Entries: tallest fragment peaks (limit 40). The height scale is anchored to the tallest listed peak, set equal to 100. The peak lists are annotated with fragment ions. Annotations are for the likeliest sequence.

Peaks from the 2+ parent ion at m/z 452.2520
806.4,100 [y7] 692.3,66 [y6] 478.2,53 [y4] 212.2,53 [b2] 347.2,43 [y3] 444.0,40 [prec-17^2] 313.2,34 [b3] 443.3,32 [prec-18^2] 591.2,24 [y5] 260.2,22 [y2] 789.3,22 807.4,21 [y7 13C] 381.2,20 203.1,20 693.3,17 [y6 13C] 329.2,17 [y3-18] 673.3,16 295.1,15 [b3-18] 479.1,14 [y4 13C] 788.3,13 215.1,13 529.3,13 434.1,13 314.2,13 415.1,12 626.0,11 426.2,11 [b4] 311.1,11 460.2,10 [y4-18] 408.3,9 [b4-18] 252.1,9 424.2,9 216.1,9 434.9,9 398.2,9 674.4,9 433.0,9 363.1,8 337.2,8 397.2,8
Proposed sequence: PNTIMSIK [confident, 99%]
Formula: C39H70N10O12S; Intensity explained: 69%; Bonds covered: 6 of 7; Species: Bacillus subtilis; Peptide ends: one end was not made by the enzyme; Order not shown by the fragments: I7-K8

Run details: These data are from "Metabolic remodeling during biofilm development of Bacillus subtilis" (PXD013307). Taxonomy: Bacillus subtilis subsp. subtilis NCIB 3610 = ATCC 6051 = DSM 10. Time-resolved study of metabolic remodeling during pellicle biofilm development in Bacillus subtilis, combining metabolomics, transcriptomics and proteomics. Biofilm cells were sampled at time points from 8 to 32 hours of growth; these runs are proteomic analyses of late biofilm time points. Sample conditions: strain: NCIB 3610; material: pellicle biofilm cells; time: 32 h. The sample was digested using trypsin. Which fragmentation method? HCD. MS2 resolution: low (0.5 m/z tolerance).